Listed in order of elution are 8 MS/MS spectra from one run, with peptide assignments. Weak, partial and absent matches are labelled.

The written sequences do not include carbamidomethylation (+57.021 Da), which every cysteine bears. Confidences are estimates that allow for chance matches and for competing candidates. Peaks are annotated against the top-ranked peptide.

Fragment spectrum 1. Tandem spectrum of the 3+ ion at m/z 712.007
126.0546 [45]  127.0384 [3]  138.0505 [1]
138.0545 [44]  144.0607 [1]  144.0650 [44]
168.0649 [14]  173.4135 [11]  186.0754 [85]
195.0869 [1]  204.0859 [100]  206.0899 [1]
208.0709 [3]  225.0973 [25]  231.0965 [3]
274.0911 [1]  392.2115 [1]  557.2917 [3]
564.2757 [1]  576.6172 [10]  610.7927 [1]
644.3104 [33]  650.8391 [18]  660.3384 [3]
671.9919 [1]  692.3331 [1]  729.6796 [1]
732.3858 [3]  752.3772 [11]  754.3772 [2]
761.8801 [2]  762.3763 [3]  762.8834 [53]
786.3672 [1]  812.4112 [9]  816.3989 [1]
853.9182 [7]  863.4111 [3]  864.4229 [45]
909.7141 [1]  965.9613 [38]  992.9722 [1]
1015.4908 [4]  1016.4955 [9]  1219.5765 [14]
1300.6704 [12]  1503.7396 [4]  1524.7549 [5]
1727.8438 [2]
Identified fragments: 138.05 HexNAc fragment, 144.07 HexNAc fragment, 168.06 HexNAc-2H2O, 186.08 HexNAc-H2O, 204.09 HexNAc, 225.10 b2, 392.21 y4, 564.28 b5, 576.62 Y1(3+), 610.79 b11(2+), 650.84 y12(2+), 692.33 b6, 732.39 y7, 762.88 Y0(2+), 816.40 y8-NH3, 864.42 Y1(2+), 1300.67 y12, 1524.75 Y0, 1727.84 Y1
Matches:
#1 SHPELQTPKDSTGK with O-linked sugar of composition HexNAc3 (+609.238 Da) (unlocalised) (90%)

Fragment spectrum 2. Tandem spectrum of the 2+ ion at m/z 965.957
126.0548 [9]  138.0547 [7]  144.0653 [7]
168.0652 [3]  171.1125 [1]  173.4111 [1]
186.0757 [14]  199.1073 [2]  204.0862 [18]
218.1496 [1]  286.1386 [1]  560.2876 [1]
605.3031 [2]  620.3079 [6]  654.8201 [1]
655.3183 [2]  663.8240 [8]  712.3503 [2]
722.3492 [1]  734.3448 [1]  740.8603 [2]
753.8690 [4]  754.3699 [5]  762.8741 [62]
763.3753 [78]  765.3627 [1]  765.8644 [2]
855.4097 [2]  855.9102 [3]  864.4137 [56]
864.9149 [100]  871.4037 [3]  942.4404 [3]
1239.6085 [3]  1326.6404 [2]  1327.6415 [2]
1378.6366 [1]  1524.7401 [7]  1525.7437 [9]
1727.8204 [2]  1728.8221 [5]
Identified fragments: 138.05 HexNAc fragment, 144.07 HexNAc fragment, 168.07 HexNAc-2H2O, 171.11 a2, 186.08 HexNAc-H2O, 199.11 b2, 204.09 HexNAc, 218.15 y2, 286.14 b3, 605.30 y5, 620.31 y11(2+), 654.82 y12-H2O(2+), 655.32 y12-H2O(2+) 13C, 663.82 y12(2+), 712.35 y13(2+), 734.34 y6, 762.87 Y0(2+), 763.38 Y0(2+) 13C, 864.41 Y1(2+), 864.91 Y1(2+) 13C, 871.40 y7, 942.44 y8, 1239.61 y11, 1326.64 y12, 1327.64 y12 13C, 1378.64 b13, 1524.74 Y0, 1525.74 Y0 13C, 1727.82 Y1, 1728.82 Y1 13C
Matches:
#1 TPSPTVAHESNWAK, carrying O-linked sugar of composition HexNAc2 (+406.159 Da) at an undetermined site (90%)

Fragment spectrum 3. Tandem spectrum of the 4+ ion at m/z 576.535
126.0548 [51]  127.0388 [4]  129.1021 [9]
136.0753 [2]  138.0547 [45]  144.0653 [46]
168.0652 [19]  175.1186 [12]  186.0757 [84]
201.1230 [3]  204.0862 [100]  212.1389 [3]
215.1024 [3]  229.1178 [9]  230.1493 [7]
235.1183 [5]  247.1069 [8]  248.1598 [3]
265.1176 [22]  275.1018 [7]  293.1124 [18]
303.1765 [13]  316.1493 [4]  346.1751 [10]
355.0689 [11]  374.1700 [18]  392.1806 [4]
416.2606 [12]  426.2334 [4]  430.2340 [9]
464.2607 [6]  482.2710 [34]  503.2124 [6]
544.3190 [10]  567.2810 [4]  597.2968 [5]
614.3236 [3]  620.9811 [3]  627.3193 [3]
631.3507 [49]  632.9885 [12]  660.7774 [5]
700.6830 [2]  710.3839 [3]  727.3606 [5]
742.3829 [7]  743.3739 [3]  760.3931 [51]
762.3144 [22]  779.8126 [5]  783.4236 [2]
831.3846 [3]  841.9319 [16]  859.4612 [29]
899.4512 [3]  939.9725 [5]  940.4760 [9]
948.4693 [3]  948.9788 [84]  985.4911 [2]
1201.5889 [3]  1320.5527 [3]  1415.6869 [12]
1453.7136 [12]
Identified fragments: 129.10 y1-H2O, 138.05 HexNAc fragment, 144.07 HexNAc fragment, 168.07 HexNAc-2H2O, 186.08 HexNAc-H2O, 201.12 internal LD-CO, 204.09 HexNAc, 215.10 b2, 229.12 internal LD, 230.15 y2-H2O, 235.12 internal PH, 248.16 y2, 316.15 b3, 426.23 b4-H2O, 464.26 y4-H2O, 482.27 y4, 597.30 y5, 632.99 Y0(3+), 700.68 Y1(3+), 710.38 y6, 727.36 y13(2+), 783.42 b7, 841.93 y15(2+), 899.45 y16(2+), 948.98 Y0(2+), 985.49 y9, 1415.69 b13, 1453.71 y13
Matches:
#1 VDTKPLEESSTLDPHTK + O-linked sugar of composition HexNAc2 (+406.159 Da) (site open) (90%)

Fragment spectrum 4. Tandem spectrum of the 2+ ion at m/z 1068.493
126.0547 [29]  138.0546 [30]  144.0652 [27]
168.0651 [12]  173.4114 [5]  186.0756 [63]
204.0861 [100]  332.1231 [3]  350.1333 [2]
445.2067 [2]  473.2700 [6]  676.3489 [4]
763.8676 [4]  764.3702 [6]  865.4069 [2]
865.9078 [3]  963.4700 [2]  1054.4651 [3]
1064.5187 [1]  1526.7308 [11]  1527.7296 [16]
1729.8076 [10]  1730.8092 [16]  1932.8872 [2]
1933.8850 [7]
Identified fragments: none made
Matches: unassigned

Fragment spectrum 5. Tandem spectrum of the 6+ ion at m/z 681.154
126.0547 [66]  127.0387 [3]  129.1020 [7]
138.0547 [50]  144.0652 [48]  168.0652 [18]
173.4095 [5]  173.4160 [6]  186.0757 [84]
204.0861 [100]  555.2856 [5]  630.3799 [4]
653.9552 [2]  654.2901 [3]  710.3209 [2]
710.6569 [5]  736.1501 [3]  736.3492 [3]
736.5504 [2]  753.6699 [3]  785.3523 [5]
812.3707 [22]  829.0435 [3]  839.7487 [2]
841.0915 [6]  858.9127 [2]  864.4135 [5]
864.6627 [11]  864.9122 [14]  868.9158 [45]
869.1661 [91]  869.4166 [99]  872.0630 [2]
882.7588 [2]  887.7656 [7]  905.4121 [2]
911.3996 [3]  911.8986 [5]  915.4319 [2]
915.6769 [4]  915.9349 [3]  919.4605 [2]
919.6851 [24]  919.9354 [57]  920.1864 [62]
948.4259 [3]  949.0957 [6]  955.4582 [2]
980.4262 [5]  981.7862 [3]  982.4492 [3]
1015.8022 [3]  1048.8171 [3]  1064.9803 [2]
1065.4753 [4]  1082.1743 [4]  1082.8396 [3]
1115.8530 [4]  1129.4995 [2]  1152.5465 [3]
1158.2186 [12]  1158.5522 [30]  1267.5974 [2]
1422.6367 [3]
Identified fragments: none made
Matches: not identified

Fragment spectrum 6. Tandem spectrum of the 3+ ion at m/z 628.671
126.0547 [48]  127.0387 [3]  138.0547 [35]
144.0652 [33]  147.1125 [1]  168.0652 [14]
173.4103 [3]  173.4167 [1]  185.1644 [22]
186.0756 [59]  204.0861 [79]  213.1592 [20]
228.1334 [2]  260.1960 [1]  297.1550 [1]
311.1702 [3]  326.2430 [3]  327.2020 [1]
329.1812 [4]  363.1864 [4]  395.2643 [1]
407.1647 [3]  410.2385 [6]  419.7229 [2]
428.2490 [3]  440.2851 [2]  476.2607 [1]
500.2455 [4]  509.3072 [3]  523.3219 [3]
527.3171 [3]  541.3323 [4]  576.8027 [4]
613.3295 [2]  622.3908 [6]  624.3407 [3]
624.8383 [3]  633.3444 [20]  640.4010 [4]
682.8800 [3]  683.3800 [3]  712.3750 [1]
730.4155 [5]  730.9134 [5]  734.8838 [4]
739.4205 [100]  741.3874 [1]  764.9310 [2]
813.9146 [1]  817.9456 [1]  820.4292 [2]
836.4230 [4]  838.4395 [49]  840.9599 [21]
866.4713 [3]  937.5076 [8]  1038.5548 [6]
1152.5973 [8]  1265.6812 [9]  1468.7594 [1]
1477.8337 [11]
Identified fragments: 138.05 HexNAc fragment, 144.07 HexNAc fragment, 147.11 y1, 168.07 HexNAc-2H2O, 185.16 a2, 186.08 HexNAc-H2O, 204.09 HexNAc, 213.16 b2, 228.13 internal IN, 311.17 internal INT-H2O, 326.24 b3, 327.20 internal VIN, 329.18 internal INT, 363.19 y3, 419.72 y7(2+), 428.25 internal VINT, 440.29 b4, 476.26 internal PQLH, 500.25 y4, 523.32 b5-H2O, 541.33 b5, 576.80 y10(2+), 613.33 y5, 622.39 b6-H2O, 624.34 y11-H2O(2+), 624.84 y11-H2O(2+) 13C, 633.34 y11(2+), 640.40 b6, 682.88 y12(2+), 683.38 y12(2+) 13C, 739.42 Y0(2+), 741.39 y6, 820.43 y7-H2O, 838.44 y7, 840.96 Y1(2+), 937.51 y8, 1038.55 y9, 1152.60 y10, 1265.68 y11, 1477.83 Y0
Matches:
#1 IVINTVPQLHSEK plus O-linked sugar of composition HexNAc2 (+406.159 Da), site not determined (90%)

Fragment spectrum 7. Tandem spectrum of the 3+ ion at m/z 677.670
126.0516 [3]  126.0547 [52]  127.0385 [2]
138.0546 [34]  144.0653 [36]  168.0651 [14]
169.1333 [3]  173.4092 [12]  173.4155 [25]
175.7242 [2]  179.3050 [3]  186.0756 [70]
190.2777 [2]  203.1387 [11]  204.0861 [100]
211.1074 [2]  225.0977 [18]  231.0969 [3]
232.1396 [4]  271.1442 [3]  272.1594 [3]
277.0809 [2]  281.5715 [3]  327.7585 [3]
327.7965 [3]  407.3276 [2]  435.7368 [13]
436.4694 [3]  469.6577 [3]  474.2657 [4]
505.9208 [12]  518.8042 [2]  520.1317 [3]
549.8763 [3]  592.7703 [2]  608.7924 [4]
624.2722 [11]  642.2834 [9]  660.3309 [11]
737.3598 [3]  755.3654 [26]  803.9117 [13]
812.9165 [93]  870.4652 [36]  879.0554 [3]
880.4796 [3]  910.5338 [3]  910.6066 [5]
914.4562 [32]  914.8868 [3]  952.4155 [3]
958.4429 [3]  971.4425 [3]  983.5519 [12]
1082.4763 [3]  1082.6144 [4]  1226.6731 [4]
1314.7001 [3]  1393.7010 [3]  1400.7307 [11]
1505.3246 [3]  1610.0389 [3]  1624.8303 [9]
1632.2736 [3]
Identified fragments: 138.05 HexNAc fragment, 144.07 HexNAc fragment, 168.07 HexNAc-2H2O, 186.08 HexNAc-H2O, 204.09 HexNAc, 225.10 b2, 232.14 y2, 435.74 y8(2+), 474.27 y4, 624.27 b7-H2O, 642.28 b7, 660.33 y6, 737.36 b8-H2O, 755.37 b8, 812.92 Y0(2+), 870.47 y8, 914.46 Y1(2+), 983.55 y9, 1082.61 y10, 1226.67 y12, 1393.70 b14, 1400.73 y14, 1624.83 Y0
Matches:
#1 SHSSGSVLPLGELEGR with O-linked sugar of composition HexNAc2 (+406.159 Da) (unlocalised) (90%)

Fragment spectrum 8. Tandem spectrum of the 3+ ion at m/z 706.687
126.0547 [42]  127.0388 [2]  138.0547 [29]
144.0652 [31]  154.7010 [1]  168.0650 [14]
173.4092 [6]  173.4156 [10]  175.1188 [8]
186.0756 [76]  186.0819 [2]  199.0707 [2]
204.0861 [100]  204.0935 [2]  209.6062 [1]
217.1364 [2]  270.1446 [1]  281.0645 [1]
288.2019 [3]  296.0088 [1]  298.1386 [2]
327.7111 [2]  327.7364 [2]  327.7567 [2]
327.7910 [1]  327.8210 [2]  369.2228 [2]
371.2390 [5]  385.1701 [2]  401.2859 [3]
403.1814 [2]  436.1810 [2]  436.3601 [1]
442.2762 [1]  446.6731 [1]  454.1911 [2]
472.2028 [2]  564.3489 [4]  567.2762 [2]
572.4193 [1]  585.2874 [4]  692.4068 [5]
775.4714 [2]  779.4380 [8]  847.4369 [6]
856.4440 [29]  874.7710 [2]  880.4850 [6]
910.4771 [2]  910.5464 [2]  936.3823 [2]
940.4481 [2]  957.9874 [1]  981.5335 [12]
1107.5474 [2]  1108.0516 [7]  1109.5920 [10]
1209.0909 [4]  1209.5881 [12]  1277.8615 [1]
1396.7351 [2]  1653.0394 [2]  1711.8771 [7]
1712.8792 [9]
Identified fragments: 138.05 HexNAc fragment, 144.07 HexNAc fragment, 168.07 HexNAc-2H2O, 175.12 y1, 186.08 HexNAc-H2O, 199.07 b2-H2O, 204.09 HexNAc, 288.20 y2, 298.14 b3-H2O, 385.17 b4-H2O, 401.29 y3, 403.18 b4, 472.20 b5-H2O, 564.35 y4, 585.29 b6-H2O, 692.41 y5, 779.44 y6, 856.44 Y0(2+), 880.49 y7, 957.99 Y1(2+), 981.53 y8, 1109.59 y9, 1396.74 y12, 1711.88 Y0, 1712.88 Y0 13C
Matches:
#1 ESVSSLQTTSQYLIR with O-linked sugar of composition HexNAc2 (+406.159 Da) (unlocalised) (90%)

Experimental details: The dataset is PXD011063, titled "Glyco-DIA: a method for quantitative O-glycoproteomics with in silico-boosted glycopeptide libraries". The origin of the sample is Homo sapiens. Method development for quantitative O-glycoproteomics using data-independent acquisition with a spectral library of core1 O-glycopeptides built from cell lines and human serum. Sample conditions: material: cells; extract: tryptic digest, VVA lectin enrichment (Tn glycopeptides). Proteins were digested with trypsin. Recorded with HCD fragmentation (instrument: Orbitrap Fusion).